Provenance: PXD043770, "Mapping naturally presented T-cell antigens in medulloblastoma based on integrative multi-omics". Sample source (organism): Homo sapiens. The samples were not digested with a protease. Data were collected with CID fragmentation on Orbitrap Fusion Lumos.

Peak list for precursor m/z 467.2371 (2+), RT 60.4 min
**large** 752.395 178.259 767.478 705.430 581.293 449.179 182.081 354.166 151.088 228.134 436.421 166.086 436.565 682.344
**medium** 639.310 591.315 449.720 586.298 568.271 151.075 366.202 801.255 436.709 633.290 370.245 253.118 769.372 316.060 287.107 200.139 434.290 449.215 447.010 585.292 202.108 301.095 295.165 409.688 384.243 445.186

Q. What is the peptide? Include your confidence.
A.
1. NLDPGAALY (prob. 98%)

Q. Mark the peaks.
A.
| m/z | ion |
|---|---|
| 182.08 | y1 |
| 200.14 | a2 |
| 228.13 | b2 |
| 295.17 | y2 |
| 366.20 | y3 |
| 568.27 | b6 |
| 591.32 | y6 |
| 639.31 | b7 |
| 752.40 | b8 |
Probable second peptide in the scan: SEGPPLTSF, charge 2, m/z 467.73; its peaks: y1 166.09, y2 253.12, y3 354.17, b6 581.29, b7 682.34, b8 769.37